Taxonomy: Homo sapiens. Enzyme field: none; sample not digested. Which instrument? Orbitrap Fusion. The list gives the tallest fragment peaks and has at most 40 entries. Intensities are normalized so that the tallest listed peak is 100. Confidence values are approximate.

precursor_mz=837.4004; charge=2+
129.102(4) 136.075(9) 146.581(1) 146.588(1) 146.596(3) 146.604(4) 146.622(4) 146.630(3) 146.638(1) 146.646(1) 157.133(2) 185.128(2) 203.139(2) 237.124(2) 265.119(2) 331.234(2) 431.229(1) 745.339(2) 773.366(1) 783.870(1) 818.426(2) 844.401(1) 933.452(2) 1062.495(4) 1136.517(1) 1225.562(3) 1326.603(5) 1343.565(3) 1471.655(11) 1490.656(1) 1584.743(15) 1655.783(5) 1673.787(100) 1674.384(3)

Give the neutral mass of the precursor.
1672.786 Da [(m/z − 1.00728) × 2].

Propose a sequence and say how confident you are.
ALYTYEDGSDDLKLA
Reliability: 99%

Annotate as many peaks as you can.
136.075: Imm-Y; 157.133: a2; 185.128: b2; 203.139: y2; 331.234: y3; 431.229: b4-H2O; 745.339: y13(2+); 783.870: b14-H2O(2+); 818.426: y8; 933.452: y9; 1062.495: y10; 1225.562: y11; 1326.603: y12; 1343.565: b12; 1471.655: b13; 1584.743: b14; 1673.787: precursor

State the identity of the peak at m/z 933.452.
m/z 933.452 is y9: the last 9 residues (DGSDDLKLA), charge 1+.

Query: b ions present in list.
b2, b12, b13 and b14.

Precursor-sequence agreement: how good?
Theoretical m/z = 837.3989, thus error = +1.8 ppm.

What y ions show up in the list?
y2, y3, y8, y9, y10, y11, y12 and y13.